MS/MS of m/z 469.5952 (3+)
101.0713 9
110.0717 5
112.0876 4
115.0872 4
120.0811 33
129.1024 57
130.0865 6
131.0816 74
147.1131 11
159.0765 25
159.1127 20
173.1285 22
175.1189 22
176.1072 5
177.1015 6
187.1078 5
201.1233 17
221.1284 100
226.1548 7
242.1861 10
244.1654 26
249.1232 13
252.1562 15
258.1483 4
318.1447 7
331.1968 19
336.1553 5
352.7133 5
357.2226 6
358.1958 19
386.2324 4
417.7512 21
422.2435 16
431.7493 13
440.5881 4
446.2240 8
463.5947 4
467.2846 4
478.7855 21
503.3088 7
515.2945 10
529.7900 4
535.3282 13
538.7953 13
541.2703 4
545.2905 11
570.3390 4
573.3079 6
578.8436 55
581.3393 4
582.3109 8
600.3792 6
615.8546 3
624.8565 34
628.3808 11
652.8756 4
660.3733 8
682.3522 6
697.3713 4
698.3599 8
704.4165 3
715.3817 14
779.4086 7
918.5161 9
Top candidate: SASIRIPHVDSPK (0.99)
Modifications: none | Elemental formula: C61H103N19O19 | Monoisotopic mass: 1405.7678 Da | Intensity explained: 44% | Bonds covered: 11 of 12 | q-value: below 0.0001 | Protein: Glutamine synthetase (glnA, A0A0H3C9D7) | Protein positions: 341-353
Peak labels: a2 131.08 | y1-H2O 129.10 | y11^2 624.86 | y2 244.17 | b2 159.08 | y3 331.20 | b10^2 538.80 | b8^2 431.75 | y5 545.29 | b6 628.38 | y1 147.11 | b5 515.29 | y12^2 660.37 | b11^2 582.31 | y4 446.22 | y7 779.41 | y2-H2O 226.15 | a6 600.38 | b11-H2O^2 573.31 | y1-NH3 130.09 | int. SIR 357.22 | y6 682.35 | Imm-H 110.07 | y12^3 440.59 | b5^2 258.15 | y10^2 581.34 | prec-H2O^3 463.59 | Imm-R-NH3 112.09 | b10-H2O^2 529.79 | y11-H2O^2 615.85

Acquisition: The sample derives from Caulobacter vibrioides. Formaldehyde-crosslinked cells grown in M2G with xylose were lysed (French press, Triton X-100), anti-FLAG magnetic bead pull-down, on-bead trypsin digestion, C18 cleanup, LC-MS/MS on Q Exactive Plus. Recorded for this sample: strain: NA1000 derivative; material: cells; extract: anti-FLAG co-immunoprecipitation after formaldehyde crosslinking. The protease used was trypsin. Fragment spectra were generated by HCD and measured on Q Exactive Plus.